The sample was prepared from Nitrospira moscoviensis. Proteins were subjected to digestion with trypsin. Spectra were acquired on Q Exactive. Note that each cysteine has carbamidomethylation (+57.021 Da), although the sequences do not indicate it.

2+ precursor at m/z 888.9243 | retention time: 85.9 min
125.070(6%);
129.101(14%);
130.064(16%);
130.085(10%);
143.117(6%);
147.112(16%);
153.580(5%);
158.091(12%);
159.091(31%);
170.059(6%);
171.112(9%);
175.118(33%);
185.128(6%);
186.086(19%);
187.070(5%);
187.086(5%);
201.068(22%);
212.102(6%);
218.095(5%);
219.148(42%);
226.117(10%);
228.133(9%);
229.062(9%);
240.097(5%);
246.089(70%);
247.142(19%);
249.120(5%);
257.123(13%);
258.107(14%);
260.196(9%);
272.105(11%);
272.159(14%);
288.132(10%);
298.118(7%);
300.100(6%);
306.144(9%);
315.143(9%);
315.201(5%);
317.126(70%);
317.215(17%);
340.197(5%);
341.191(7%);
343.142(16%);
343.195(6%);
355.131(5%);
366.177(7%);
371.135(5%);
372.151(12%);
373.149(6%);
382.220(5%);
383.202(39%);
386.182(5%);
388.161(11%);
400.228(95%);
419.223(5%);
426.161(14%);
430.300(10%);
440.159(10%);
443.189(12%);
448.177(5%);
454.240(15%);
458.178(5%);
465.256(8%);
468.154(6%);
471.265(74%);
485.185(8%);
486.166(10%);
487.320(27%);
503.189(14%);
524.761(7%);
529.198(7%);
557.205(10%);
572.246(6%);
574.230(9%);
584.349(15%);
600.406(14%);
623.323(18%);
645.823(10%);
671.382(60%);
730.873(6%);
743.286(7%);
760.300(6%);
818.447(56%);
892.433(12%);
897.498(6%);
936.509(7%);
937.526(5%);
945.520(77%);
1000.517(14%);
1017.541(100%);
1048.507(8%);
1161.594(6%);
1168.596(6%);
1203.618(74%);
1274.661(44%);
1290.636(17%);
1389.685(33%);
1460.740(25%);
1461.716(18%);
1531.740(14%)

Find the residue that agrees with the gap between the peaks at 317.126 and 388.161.
A residue mass of 71.037, that of alanine (A), matches the observed gap of 71.035.

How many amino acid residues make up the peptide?
16 residues long.

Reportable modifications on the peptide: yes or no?
No, none to report.

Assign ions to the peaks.
- y1 +R, 175.118
- y3 +PQ, 400.228
- y4 +A, 471.265
- y5 +I, 584.349
- y6 +S, 671.382
- y7 +F, 818.447
- y9 +QA, 1017.541
- y10 +W, 1203.618
- y11 +A, 1274.661
- y12 +D, 1389.685
- y13^2+ +A, 730.873
- y14 +A, 1531.740
- b2 +MN, 246.089
- b3 +A, 317.126
- b4 +A, 388.161
- b5 +D, 503.189
- b6 +A, 574.230
- b7 +W, 760.300
- y1-NH3, 158.091
- y3-H2O, 382.220
- y3-NH3, 383.202
- y4-NH3, 454.240
- y9-NH3, 1000.517
- b2-NH3, 229.062
- b3-NH3, 300.100
- b4-NH3, 371.135
- b5-H2O, 485.185
- b5-NH3, 486.166
- b6-NH3, 557.205
- b7-NH3, 743.286
- a2, 218.095
- int. IA, 185.128
- int. NA, 186.086
- int. AD, 187.070
- int. PQ, 226.117
- int. NAA, 257.123
- int. AAD, 258.107
- int. SIA, 272.159
- int. AFS-H2O, 288.132
- int. AFS, 306.144
- int. WQ, 315.143
- int. NAAD, 372.151
- int. DAW, 373.149
- int. AWQ, 386.182
- immonium W, 159.091

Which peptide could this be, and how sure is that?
{"MNAADAWQAFSIAPQR": "very high, 99%"}

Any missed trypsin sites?
No missed cleavages.

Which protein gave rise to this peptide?
histidine kinase (NITMOv2_0173, A0A0K2G6N9), residues 838 to 853.

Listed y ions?
y1, y3, y4, y5, y6, y7, y9, y10, y11, y12, y13 and y14.